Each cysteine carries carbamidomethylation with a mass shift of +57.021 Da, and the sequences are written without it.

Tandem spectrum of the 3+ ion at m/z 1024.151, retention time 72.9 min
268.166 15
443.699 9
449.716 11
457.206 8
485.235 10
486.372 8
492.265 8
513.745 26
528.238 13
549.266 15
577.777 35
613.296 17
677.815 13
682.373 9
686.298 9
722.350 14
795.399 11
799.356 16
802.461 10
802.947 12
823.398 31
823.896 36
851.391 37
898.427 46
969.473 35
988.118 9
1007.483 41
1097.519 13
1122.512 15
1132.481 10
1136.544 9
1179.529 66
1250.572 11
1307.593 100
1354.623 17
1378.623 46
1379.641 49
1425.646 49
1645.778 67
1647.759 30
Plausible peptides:
1. [Acetyl]-ADGKGDAAAVAGAGAEAPAVAGAGDGVETESMVR (0.99)
Modified residues: acetylation on the N-terminus
Theoretical neutral mass: 3069.4309 Da
Protein's organism: Homo sapiens
Residues whose order the peaks leave open: A1-A9, P18-V20, G26-V27, T29-E30, S31-R34
Fragment matches: y4+ at 492.265; y6+ at 722.350; y7+ at 851.391; y9+ at 1007.483; y10+ at 1122.512; y11+ at 1179.529; y12+ at 1250.572; y13+ at 1307.593; y14+ at 1378.623; y17+ at 1645.778; y17++ at 823.398; y25++ at 1136.544; b9+ at 799.356; b10+ at 898.427; b10++ at 449.716; b11+ at 969.473; b11++ at 485.235; b12++ at 513.745; b13+ at 1097.519; b13++ at 549.266; b14++ at 577.777; b15++ at 613.296; b16+ at 1354.623; b16++ at 677.815; b17+ at 1425.646; PAV internal at 268.166; y17++ iso1 at 823.896

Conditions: Derived from Homo sapiens. Sample details: strain: U2OS; treatment: untreated; time: 0 h; extract: His10-SUMO-2 conjugate purification (denaturing). The peptides result from digestion with trypsin. Ions fragmented via HCD.